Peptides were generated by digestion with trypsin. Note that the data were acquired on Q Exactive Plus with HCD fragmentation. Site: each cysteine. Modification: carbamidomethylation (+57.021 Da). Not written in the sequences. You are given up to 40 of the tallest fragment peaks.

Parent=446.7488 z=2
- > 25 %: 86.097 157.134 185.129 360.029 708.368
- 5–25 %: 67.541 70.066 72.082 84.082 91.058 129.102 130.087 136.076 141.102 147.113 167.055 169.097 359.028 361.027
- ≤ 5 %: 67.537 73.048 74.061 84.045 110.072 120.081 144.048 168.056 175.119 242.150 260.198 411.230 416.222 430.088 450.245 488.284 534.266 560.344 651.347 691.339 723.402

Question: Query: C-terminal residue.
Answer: Lysine [K].

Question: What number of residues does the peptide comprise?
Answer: Number of residues: 8.

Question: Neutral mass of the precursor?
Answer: 891.483 Da, i.e. (m/z − 1.00728) × 2.

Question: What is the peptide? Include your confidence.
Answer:
  ALGYNNLK (prob. 99%)

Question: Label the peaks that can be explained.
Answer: 147.113 -> y1, 260.198 -> y2, 488.284 -> y4, 651.347 -> y5, 708.368 -> y6, 411.230 -> y7++, 185.129 -> b2, 242.150 -> b3, 129.102 -> y1-H2O, 130.087 -> y1-NH3, 691.339 -> y6-NH3, 157.134 -> a2, 84.082 -> Imm-K-NH3, 86.097 -> Imm-L/I, 136.076 -> Imm-Y

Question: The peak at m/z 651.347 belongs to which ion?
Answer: The peak at m/z 651.347 is the ion y5, which here means the last 5 residues (YNNLK), charge 1+.

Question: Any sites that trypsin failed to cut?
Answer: None were missed.

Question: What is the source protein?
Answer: V-type proton ATPase subunit C (WBGene00272378, A0A454XVT8, Pristionchus pacificus), residues 139 to 146.

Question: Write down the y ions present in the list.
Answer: y1, y2, y4, y5, y6 and y7.